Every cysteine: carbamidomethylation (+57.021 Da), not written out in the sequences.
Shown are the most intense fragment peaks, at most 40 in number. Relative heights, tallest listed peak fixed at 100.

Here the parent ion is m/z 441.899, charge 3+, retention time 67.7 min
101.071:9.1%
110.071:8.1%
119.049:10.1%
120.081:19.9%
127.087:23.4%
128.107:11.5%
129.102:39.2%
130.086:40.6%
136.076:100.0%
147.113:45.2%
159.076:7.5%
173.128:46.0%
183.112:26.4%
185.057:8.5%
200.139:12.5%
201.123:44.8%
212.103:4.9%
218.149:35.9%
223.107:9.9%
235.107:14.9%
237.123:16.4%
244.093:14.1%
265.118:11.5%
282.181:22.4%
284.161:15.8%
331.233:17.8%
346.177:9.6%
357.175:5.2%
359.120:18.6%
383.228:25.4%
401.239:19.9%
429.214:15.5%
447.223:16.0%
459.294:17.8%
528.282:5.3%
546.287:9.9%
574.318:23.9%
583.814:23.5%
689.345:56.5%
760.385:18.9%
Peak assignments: y1 +K (147.113), y2 +A (218.149), y3 +L (331.233), y4 +Q (459.294), y5 +D (574.318), y6 +D (689.345), y7 +A (760.385), b2 +VT (201.123), b4 +VT (401.239), y1-18 (129.102), y1-17 (130.086), y2-18 (200.139), b2-18 (183.112), b3-18 (282.181), b4-18 (383.228), b5-18 (546.287), a2 (173.128), int YA (235.107), int TY-28 (237.123), int DQ (244.093), int TY (265.118), int DQL (357.175), int DDQ (359.120), immonium Q (101.071), immonium Y (136.076)
Plausible peptides: {"VTVTYADDQLAK": "99%"}
PTMs: none
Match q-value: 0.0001
Source protein: DNA protection during starvation protein (dps, P43313)
Position in protein: 120-131
Neutral mass: 1322.675 Da
Stretches of unproven order: V1-T2, V3-T4

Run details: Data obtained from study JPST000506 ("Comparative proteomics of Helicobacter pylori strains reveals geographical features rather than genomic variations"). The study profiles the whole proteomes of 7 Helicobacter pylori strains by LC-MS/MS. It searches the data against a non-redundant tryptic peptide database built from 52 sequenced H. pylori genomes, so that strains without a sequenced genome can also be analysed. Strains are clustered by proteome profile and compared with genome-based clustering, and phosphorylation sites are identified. The sample: organism: Helicobacter pylori. The proteins underwent trypsin digestion.